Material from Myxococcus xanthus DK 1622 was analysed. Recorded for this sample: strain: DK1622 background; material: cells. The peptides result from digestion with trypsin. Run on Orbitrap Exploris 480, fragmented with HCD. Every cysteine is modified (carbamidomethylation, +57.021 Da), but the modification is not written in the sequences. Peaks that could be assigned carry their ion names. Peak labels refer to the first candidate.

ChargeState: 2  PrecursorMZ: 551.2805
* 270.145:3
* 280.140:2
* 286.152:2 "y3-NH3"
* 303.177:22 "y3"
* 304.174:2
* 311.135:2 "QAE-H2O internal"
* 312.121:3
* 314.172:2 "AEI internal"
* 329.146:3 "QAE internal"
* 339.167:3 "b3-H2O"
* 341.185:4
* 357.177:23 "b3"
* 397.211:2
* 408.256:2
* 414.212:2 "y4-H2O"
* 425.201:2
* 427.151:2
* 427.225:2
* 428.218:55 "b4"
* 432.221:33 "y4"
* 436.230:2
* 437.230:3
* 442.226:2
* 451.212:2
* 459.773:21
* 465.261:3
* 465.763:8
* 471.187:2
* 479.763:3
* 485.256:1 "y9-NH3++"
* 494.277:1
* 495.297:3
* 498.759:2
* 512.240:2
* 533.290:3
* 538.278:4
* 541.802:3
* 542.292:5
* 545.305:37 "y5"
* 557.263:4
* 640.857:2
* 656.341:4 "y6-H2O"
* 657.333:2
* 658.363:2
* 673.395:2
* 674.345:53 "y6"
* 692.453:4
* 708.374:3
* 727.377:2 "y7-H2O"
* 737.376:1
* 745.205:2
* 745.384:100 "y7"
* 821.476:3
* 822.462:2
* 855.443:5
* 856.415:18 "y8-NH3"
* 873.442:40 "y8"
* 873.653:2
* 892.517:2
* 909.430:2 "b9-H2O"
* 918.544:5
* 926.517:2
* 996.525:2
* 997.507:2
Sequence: DLQAEIEAGR
How sure: 0.99
Modified residues: none
Chemical formula: C45H76N14O18
Calculated monoisotopic mass: 1100.5462 Da
Backbone bonds with an ion: 6 of 9
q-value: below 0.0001
Protein: Sigma-54 dependent DNA-binding response regulator (MXAN_3555, Q1D6H5)
Taxon: Myxococcus xanthus
Precursor neutral mass: 1100.546 Da
Order taken from the database: D1-L2, A8-R10